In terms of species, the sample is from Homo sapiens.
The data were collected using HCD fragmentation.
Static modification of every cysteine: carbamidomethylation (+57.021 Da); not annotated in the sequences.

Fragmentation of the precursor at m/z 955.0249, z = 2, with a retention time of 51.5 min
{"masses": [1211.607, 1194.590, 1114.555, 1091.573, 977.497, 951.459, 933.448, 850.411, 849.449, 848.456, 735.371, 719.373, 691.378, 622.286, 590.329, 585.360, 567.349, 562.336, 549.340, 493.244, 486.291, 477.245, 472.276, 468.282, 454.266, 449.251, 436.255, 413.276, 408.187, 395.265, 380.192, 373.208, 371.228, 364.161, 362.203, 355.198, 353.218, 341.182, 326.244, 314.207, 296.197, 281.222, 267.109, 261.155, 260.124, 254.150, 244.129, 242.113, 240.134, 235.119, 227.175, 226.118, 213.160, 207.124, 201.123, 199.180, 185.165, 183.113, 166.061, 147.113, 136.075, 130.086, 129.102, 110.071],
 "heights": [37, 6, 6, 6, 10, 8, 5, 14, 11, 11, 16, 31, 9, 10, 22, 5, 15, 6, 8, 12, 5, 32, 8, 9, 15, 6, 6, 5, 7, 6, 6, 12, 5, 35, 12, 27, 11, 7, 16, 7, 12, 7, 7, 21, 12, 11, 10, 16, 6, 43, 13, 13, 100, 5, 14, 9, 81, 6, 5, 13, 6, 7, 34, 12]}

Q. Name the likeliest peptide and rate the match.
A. VLISATLPHEILEMTNK - 0.99

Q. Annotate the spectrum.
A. 147.113 is y1; 261.155 is y2; 362.203 is y3; 493.244 is y4; 622.286 is y5; 735.371 is y6; 848.456 is y7; 977.497 is y8; 1114.555 is y9; 1211.607 is y10; 213.160 is b2; 326.244 is b3; 413.276 is b4; 585.360 is b6; 129.102 is y1-H2O; 130.086 is y1-NH3; 244.129 is y2-NH3; 1194.590 is y10-NH3; 395.265 is b4-H2O; 567.349 is b6-H2O; 185.165 is a2; 183.113 is int. IS-H2O; 199.180 is int. LI-CO; 201.123 is int. IS; 207.124 is int. PH-CO; 227.175 is int. LI; 235.119 is int. PH; 242.113 is int. SAT-H2O; 260.124 is int. SAT; 267.109 is int. HE; 296.197 is int. LIS-H2O; 314.207 is int. LIS; 364.161 is int. PHE; 373.208 is int. ISAT; 380.192 is int. HEI; 449.251 is int. TLPH; 477.245 is int. LPHE; 590.329 is int. PHEIL; 719.373 is int. PHEILE; 110.071 is imm(H)

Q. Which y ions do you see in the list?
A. y1, y2, y3, y4, y5, y6, y7, y8, y9 and y10.

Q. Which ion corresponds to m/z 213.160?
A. m/z 213.160 represents b2, namely the first 2 residues (VL), charge 1+.